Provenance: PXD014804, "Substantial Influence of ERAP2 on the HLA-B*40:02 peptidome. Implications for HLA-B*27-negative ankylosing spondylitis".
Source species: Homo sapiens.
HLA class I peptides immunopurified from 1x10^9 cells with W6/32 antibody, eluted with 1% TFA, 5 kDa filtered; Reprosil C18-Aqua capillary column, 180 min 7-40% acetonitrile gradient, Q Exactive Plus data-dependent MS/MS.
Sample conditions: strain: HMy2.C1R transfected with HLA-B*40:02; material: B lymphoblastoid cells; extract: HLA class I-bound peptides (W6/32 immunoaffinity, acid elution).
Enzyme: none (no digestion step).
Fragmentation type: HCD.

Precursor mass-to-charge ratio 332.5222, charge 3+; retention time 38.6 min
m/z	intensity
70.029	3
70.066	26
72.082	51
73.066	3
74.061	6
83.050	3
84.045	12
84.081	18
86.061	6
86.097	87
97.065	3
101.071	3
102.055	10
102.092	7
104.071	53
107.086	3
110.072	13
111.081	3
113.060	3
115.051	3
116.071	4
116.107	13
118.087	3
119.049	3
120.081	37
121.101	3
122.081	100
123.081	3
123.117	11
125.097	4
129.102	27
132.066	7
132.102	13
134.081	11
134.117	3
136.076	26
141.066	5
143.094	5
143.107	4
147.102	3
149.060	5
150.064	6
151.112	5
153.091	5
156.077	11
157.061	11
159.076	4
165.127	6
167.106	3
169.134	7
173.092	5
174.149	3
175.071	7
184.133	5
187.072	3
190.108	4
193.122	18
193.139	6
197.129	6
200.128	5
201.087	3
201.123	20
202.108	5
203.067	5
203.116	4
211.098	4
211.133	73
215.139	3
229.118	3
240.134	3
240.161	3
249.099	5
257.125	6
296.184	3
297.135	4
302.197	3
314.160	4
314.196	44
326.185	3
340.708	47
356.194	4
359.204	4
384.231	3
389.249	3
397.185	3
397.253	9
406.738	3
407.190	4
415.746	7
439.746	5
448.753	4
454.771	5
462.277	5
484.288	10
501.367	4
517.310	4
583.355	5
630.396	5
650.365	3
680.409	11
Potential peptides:
- SDLPVKVTH, probability 99%
Elemental formula: C44H74N12O14
Calculated mass: 994.5447 Da
Precursor mass error: +0.0 ppm
Intensity explained: 30%
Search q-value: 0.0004
Source protein: SWI/SNF-related matrix-associated actin-dependent regulator of chromatin subfamily A member 2 (SMARCA2, P51531)
Protein's organism: Homo sapiens
Measured neutral mass: 994.545 Da
Residues the ladder does not order: S1-D2
Annotation: 156.077 is y1 +H, 257.125 is y2 +T, 356.194 is y3 +V, 484.288 is y4 +K, 583.355 is y5 +V, 680.409 is y6 +P, 340.708 is y6^2+, 397.253 is y7^2+ +L, 203.067 is b2 +SD, 175.071 is a2, 70.066 is P immonium, 72.082 is V immonium, 74.061 is T immonium, 84.081 is K-17 immonium, 86.097 is L/I immonium, 110.072 is H immonium